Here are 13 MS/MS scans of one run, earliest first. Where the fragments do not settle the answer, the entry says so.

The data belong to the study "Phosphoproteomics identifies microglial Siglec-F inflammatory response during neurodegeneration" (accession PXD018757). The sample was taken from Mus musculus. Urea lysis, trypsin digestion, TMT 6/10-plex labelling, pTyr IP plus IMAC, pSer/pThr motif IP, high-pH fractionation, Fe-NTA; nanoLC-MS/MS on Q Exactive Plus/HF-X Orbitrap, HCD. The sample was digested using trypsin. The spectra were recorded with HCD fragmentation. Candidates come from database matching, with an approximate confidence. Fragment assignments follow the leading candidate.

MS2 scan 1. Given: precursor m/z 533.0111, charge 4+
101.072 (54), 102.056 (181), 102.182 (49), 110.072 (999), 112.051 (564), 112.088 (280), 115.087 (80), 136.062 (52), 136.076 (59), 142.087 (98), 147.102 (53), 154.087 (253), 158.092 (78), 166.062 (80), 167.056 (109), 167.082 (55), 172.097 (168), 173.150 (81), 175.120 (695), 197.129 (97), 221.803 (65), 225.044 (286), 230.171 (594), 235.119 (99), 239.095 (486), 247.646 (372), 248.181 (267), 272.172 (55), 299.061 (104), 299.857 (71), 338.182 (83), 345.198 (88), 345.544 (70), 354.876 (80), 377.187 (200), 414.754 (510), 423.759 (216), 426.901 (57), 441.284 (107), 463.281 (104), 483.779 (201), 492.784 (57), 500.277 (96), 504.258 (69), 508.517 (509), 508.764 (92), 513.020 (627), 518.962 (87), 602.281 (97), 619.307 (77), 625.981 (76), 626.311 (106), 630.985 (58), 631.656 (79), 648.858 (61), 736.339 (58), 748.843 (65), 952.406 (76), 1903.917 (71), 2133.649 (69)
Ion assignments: 175.12 (y1); 338.18 (y2); 247.65 (y3^2+); 377.19 (y6^2+); 602.28 (y10^2+); 345.20 (b1); 158.09 (y1-NH3); 736.34 (y6-NH3); 414.75 (b4-H3PO4^2+); 463.28 (b5-H3PO4^2+); 508.52 (precursor-H3PO4^4+); 102.06 (imm E); 110.07 (imm H); 112.09 (imm R-NH3); 136.08 (imm Y); 230.17 (whole tag); 508.76 (precursor-H3PO4^4+ isotope)
Top hit: [TMT6plex]-DK[TMT6plex]GS[Phospho]PHSEGSDRYR
Certainty: confident
Theoretical neutral mass: 2128.0104 Da

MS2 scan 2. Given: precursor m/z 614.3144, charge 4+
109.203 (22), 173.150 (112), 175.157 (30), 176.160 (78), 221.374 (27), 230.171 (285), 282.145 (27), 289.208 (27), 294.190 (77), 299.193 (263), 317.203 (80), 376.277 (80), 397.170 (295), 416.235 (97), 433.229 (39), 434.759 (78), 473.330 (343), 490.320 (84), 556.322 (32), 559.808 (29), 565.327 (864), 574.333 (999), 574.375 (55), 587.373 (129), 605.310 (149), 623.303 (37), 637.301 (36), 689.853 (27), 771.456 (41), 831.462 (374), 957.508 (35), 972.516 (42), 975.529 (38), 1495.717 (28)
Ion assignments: 376.28 (y1); 490.32 (y3); 587.37 (y4); 294.19 (y4^2+); 771.46 (y6); 434.76 (y7^2+); 416.24 (b2); 637.30 (b9^2+); 433.23 (b6-H3PO4^2+); 230.17 (whole tag)
Top hit: [TMT6plex]-ADHRSS[Phospho]PNVANQPPSPGGK[TMT6plex]
Certainty: leaning
Also possible: [TMT6plex]-ADHRS[Phospho]SPNVANQPPSPGGK[TMT6plex] (doubtful)
These differ only in where the modification sits.

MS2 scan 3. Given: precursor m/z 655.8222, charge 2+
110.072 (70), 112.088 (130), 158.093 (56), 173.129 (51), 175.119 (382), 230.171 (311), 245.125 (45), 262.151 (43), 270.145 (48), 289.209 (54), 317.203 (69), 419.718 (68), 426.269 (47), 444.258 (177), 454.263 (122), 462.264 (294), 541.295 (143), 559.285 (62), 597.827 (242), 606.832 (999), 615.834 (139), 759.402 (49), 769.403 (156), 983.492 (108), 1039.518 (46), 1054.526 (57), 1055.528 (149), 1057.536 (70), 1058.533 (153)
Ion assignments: 175.12 (y1); 262.15 (y2); 317.20 (b1); 454.26 (b2); 541.30 (b3); 769.40 (b5); 158.09 (y1-NH3); 245.13 (y2-NH3); 444.26 (y4-H3PO4); 559.29 (y5-H3PO4); 759.40 (y7-H3PO4); 419.72 (b6-H3PO4^2+); 289.21 (a1); 426.27 (a2); 606.83 (precursor-H3PO4^2+); 110.07 (imm H); 112.09 (imm R-NH3); 230.17 (whole tag)
Top hit: [TMT6plex]-SHSLDS[Phospho]LSR
Certainty: confident
Theoretical neutral mass: 1309.6230 Da

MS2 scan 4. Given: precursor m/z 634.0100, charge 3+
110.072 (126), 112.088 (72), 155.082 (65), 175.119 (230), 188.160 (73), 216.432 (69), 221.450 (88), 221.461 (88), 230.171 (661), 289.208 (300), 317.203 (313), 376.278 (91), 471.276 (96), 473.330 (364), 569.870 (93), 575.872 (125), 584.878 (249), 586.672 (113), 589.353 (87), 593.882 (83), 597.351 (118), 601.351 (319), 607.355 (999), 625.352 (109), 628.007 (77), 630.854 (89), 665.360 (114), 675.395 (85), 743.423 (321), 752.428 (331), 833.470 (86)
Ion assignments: 376.28 (y1); 473.33 (y2); 317.20 (b1); 471.28 (b3); 625.35 (b5); 630.85 (b11^2+); 589.35 (y9-H3PO4^2+); 743.42 (y13-H3PO4^2+); 665.36 (b12-H3PO4^2+); 289.21 (a1); 601.35 (precursor-H3PO4^3+); 628.01 (precursor-H2O^3+); 112.09 (imm R-NH3); 230.17 (whole tag)
Top hit: [TMT6plex]-SPGPGPSPTPRS[Phospho]PK[TMT6plex]
Certainty: leaning
Also possible: [TMT6plex]-SPGPGPS[Phospho]PTPRSPK[TMT6plex] (doubtful); [TMT6plex]-SPGPGPSPT[Phospho]PRSPK[TMT6plex] (doubtful)
These differ only in where the modification sits.

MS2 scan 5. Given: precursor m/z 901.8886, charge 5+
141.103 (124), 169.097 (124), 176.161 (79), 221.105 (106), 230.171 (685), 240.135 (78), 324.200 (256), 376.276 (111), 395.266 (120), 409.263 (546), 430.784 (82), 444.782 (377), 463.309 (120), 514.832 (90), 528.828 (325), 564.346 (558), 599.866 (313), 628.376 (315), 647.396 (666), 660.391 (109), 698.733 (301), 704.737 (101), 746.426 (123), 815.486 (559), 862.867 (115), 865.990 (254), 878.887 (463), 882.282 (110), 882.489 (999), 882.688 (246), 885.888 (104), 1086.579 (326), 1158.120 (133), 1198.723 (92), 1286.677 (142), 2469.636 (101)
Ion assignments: 376.28 (y1); 463.31 (y2); 647.40 (y4); 324.20 (y4^2+); 815.49 (y6); 1286.68 (y11); 865.99 (y13^2+); 1086.58 (y18^2+); 409.26 (b3^2+); 444.78 (b4^2+); 528.83 (b6^2+); 564.35 (b7^2+); 1198.72 (b8); 599.87 (b8^2+); 628.38 (b9^2+); 882.28 (precursor-H3PO4^5+); 141.10 (internal AP-CO); 169.10 (internal AP); 240.14 (internal APA); 230.17 (whole tag)
Top hit: [TMT6plex]-K[TMT6plex]TEAPAAAGPEAK[TMT6plex]S[Phospho]DAAPAASDSK[TMT6plex]PSSAEPAPSSK[TMT6plex]
Certainty: leaning
Also possible: [TMT6plex]-K[TMT6plex]TEAPAAAGPEAK[TMT6plex]SDAAPAAS[Phospho]DSK[TMT6plex]PSSAEPAPSSK[TMT6plex] (doubtful)
These differ only in where the modification sits.

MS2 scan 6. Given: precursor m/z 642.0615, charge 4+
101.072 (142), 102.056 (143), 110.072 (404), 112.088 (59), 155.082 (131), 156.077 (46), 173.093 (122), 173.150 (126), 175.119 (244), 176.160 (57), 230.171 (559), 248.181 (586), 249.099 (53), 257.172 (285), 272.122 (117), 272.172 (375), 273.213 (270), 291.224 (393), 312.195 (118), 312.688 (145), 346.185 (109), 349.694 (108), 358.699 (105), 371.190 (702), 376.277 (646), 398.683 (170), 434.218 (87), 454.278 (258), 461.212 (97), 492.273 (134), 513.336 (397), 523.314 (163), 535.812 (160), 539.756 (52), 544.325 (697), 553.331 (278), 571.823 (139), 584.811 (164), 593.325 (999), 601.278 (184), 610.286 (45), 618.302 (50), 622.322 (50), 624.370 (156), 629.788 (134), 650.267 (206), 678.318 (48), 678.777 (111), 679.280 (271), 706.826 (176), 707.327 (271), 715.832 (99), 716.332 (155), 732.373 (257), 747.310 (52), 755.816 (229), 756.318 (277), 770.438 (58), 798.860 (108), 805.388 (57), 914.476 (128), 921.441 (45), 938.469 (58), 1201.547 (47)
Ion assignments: 376.28 (y1); 513.34 (y2); 257.17 (y2^2+); 770.44 (y4); 398.68 (b4^2+); 650.27 (b8^2+); 678.78 (b9^2+); 755.82 (b11^2+); 624.37 (y3-NH3); 312.69 (y3-NH3^2+); 349.69 (b4-H3PO4^2+); 1201.55 (b8-H3PO4); 601.28 (b8-H3PO4^2+); 629.79 (b9-H3PO4^2+); 678.32 (b10-H3PO4^2+); 706.83 (b11-H3PO4^2+); 747.31 (b11-NH3^2+); 101.07 (imm Q); 102.06 (imm E); 110.07 (imm H); 112.09 (imm R-NH3); 230.17 (whole tag); 707.33 (b11-H3PO4^2+ isotope); 756.32 (b11^2+ isotope)
Top hit: [TMT6plex]-QRS[Phospho]DVC[Carbamidomethyl]EDGPGLTAEQHK[TMT6plex]
Certainty: fairly confident
Theoretical neutral mass: 2564.2096 Da

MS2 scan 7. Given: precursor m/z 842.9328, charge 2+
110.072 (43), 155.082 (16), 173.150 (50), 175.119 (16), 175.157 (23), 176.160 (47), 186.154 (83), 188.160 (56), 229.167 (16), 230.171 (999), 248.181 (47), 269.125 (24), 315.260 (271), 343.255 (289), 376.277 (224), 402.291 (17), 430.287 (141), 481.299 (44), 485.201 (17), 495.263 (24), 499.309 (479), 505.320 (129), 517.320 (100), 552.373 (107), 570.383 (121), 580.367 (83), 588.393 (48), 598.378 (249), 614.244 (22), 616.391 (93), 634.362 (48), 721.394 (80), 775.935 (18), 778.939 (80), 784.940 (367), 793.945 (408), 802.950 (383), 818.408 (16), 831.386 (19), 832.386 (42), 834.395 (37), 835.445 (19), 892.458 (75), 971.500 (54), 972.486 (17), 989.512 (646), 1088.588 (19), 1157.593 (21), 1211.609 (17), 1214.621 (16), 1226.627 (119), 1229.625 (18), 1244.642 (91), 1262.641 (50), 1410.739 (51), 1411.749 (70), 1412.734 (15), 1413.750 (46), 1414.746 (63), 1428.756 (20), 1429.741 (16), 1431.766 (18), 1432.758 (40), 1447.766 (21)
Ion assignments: 376.28 (y1); 505.32 (y2); 634.36 (y3); 721.39 (y4); 835.45 (y5); 892.46 (y6); 989.51 (y7); 495.26 (y7^2+); 1088.59 (y8); 343.26 (b1); 430.29 (b2); 818.41 (y5-NH3); 971.50 (y7-H2O); 972.49 (y7-NH3); 1157.59 (y9-H3PO4); 1244.64 (y10-H3PO4); 499.31 (b3-H3PO4); 598.38 (b4-H3PO4); 1211.61 (b10-H3PO4); 315.26 (a1); 402.29 (a2); 793.95 (precursor-H3PO4^2+); 155.08 (internal PG); 269.13 (internal PGN); 485.20 (internal PGNSE); 614.24 (internal PGNSEE); 230.17 (whole tag)
Top hit: [TMT6plex]-ISS[Phospho]VPGNSEEK[TMT6plex]
Certainty: confident
Theoretical neutral mass: 1683.8486 Da

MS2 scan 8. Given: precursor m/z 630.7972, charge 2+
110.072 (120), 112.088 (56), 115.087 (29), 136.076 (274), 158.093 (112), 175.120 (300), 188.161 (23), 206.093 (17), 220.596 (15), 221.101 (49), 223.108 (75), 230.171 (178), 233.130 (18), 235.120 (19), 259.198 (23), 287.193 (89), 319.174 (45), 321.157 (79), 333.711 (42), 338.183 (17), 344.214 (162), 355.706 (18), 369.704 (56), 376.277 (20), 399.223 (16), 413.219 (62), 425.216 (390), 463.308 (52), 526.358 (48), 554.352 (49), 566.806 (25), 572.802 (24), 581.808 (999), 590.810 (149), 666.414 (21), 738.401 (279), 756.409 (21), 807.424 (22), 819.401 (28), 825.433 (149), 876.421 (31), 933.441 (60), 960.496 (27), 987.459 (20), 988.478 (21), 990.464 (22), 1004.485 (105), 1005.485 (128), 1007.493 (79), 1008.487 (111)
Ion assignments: 175.12 (y1); 338.18 (y2); 425.22 (y3); 287.19 (b1); 344.21 (b2); 554.35 (b4); 158.09 (y1-NH3); 321.16 (y2-NH3); 819.40 (y7-H3PO4); 876.42 (y8-H3PO4); 738.40 (b6-H3PO4); 825.43 (b7-H3PO4); 259.20 (a1); 526.36 (a4); 581.81 (precursor-H3PO4^2+); 112.09 (imm R-NH3); 136.08 (imm Y); 230.17 (whole tag)
Top hit: [TMT6plex]-GGPLS[Phospho]DSYR
Certainty: confident
Theoretical neutral mass: 1259.5750 Da

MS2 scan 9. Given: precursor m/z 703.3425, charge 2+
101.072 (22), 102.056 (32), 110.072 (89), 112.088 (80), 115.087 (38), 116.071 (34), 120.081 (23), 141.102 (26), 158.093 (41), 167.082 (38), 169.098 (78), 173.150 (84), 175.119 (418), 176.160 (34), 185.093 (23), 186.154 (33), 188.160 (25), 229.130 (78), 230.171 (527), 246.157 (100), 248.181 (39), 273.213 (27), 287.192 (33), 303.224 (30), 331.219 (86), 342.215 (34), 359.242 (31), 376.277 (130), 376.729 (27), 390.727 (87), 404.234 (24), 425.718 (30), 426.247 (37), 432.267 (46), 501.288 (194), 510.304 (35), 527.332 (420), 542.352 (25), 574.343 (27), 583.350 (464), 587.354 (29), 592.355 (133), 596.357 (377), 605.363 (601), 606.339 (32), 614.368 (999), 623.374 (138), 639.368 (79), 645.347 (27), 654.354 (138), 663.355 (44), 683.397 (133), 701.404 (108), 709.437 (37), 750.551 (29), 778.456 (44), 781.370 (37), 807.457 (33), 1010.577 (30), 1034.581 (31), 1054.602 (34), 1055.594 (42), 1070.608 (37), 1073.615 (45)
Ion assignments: 175.12 (y1); 246.16 (y2); 359.24 (y3); 527.33 (y5); 331.22 (b1); 432.27 (b2); 158.09 (y1-NH3); 229.13 (y2-NH3); 342.22 (y3-NH3); 510.30 (y5-NH3); 596.36 (y6-H3PO4); 709.44 (y7-H3PO4); 501.29 (b3-H3PO4); 614.37 (b4-H3PO4); 781.37 (b5-H3PO4); 303.22 (a1); 654.35 (precursor-H3PO4^2+); 141.10 (internal PA-CO); 169.10 (internal PA); 112.09 (imm R-NH3); 230.17 (whole tag)
Top hit: [TMT6plex]-TTS[Phospho]IS[Phospho]PALAR
Certainty: confident
Theoretical neutral mass: 1404.6618 Da

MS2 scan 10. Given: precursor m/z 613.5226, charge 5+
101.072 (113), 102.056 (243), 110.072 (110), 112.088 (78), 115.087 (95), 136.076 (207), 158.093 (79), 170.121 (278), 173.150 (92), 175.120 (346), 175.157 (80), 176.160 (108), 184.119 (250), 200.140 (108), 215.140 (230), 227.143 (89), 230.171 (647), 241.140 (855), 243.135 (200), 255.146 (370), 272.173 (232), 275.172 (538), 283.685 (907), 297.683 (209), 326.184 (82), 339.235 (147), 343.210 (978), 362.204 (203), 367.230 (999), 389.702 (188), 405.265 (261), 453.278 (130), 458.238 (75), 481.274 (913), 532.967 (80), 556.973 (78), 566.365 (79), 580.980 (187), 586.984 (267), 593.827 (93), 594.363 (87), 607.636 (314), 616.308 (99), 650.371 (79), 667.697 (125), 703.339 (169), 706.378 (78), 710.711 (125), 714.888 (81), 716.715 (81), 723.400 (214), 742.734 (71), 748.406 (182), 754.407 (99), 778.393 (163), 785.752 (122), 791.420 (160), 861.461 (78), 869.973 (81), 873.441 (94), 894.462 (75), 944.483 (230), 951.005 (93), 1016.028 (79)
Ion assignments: 175.12 (y1); 272.17 (y2); 343.21 (y3); 458.24 (y4); 616.31 (y6); 703.34 (y7); 873.44 (y9); 944.48 (y10); 367.23 (b1); 184.12 (b1^2+); 481.27 (b2); 241.14 (b2^2+); 594.36 (b3); 297.68 (b3^2+); 723.40 (b4); 362.20 (b4^2+); 158.09 (y1-NH3); 255.15 (y2-NH3); 326.18 (y3-NH3); 869.97 (y15-H3PO4^2+); 706.38 (b4-NH3); 339.24 (a1); 453.28 (a2); 566.37 (a3); 215.14 (internal IE-CO); 243.14 (internal IE); 102.06 (imm E); 110.07 (imm H); 112.09 (imm R-NH3); 136.08 (imm Y); 230.17 (whole tag)
Top hit: [TMT6plex]-HNIEIEYVPRK[TMT6plex]S[Phospho]DAGISSADAPR
Certainty: tentative
Also possible: [TMT6plex]-HNIEIEY[Phospho]VPRK[TMT6plex]SDAGISSADAPR (tentative)
These differ only in where the modification sits.

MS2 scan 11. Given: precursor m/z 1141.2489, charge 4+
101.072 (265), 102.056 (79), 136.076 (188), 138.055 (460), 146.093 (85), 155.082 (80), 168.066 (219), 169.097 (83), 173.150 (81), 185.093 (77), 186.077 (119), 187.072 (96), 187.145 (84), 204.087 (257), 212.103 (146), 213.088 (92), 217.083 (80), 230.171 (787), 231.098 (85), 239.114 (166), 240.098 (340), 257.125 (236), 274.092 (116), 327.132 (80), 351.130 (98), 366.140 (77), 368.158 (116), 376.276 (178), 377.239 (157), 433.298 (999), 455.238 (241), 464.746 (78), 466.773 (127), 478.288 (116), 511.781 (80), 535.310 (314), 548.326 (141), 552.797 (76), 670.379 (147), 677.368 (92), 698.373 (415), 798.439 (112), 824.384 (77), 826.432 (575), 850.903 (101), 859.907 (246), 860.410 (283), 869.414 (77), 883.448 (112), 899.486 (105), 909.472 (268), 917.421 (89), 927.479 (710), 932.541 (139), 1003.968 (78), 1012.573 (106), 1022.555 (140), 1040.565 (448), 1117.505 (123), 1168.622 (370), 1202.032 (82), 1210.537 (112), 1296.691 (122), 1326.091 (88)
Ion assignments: 376.28 (y1); 433.30 (y2); 548.33 (y3); 677.37 (y4); 932.54 (y6); 466.77 (y6^2+); 552.80 (y8^2+); 377.24 (b1); 478.29 (b2); 535.31 (b3); 698.37 (b4); 826.43 (b5); 927.48 (b6); 1040.57 (b7); 1168.62 (b8); 1296.69 (b9); 824.38 (y13-H3PO4^2+); 859.91 (y14-H3PO4^2+); 917.42 (y15-H3PO4^2+); 1117.51 (y20-H3PO4^2+); 1210.54 (y22-H3PO4^2+); 909.47 (b6-H2O); 1022.56 (b7-H2O); 670.38 (a4); 798.44 (a5); 899.49 (a6); 1012.57 (a7); 187.07 (internal EG); 213.09 (internal ET-H2O); 217.08 (internal SE); 231.10 (internal ET); 257.13 (internal QQ); 101.07 (imm Q); 102.06 (imm E); 136.08 (imm Y); 230.17 (whole tag); 860.41 (y14-H3PO4^2+ isotope)
Top hit: [TMT6plex]-FTGYQTIQQQSSSETEGEGGNTADAS[Phospho]SEEEGDRVEDGK[TMT6plex]
Certainty: tentative
Also possible: [TMT6plex]-FTGYQTIQQQSSSETEGEGGNTADASS[Phospho]EEEGDRVEDGK[TMT6plex] (tentative)
These differ only in where the modification sits.

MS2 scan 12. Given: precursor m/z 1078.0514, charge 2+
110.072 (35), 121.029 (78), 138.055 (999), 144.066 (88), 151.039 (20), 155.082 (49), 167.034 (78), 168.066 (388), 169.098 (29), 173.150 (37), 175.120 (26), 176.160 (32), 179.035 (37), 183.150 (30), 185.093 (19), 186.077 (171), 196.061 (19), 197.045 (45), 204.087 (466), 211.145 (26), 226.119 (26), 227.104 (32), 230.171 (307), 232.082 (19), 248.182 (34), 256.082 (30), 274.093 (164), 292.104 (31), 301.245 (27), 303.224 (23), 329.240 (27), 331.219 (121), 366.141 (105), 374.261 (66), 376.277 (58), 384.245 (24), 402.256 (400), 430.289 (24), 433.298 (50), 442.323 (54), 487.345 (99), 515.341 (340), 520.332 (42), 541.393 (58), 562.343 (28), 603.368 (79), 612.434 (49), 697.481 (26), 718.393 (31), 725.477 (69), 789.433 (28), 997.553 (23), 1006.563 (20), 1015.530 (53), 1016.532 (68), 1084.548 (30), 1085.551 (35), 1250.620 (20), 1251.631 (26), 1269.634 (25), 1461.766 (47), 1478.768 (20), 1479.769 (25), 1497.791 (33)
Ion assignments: 376.28 (y1); 433.30 (y2); 520.33 (y3); 331.22 (b1); 402.26 (b2); 515.34 (b3); 725.48 (b5); 603.37 (y4-CH4SO); 718.39 (y5-CH4SO); 789.43 (y6-CH4SO); 1015.53 (y8-CH4SO); 384.25 (b2-H2O); 303.22 (a1); 374.26 (a2); 487.35 (a3); 697.48 (a5); 230.17 (whole tag)
Top hit: [TMT6plex]-TAIPLPSS[Phospho]PEADM[Oxidation]SGK[TMT6plex]
Certainty: leaning
Also possible: [TMT6plex]-TAIPLPS[Phospho]SPEADM[Oxidation]SGK[TMT6plex] (doubtful)
These differ only in where the modification sits.

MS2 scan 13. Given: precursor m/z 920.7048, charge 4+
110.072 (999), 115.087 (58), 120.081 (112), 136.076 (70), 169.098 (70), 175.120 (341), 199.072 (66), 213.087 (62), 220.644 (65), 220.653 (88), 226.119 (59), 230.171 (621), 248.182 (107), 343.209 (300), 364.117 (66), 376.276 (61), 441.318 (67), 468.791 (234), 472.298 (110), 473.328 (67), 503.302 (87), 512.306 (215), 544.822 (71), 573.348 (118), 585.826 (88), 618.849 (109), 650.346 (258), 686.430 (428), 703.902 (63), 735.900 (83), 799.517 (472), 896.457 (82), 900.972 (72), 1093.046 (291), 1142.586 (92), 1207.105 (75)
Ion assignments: 175.12 (y1); 343.21 (y3); 472.30 (b2); 573.35 (b3); 686.43 (b4); 799.52 (b5); 468.79 (b6^2+); 512.31 (b7^2+); 585.83 (b8^2+); 650.35 (b9^2+); 503.30 (b7-H2O^2+); 169.10 (internal PA); 364.12 (internal SM[Oxidation]E); 110.07 (imm H); 230.17 (whole tag)
Top hit: [TMT6plex]-LETLLHSM[Oxidation]EVAQNGVAK[TMT6plex]EEGTGESAGGS[Phospho]PAR
Certainty: leaning
Also possible: [TMT6plex]-LETLLHSM[Oxidation]EVAQNGVAK[TMT6plex]EEGTGES[Phospho]AGGSPAR (doubtful)
These differ only in where the modification sits.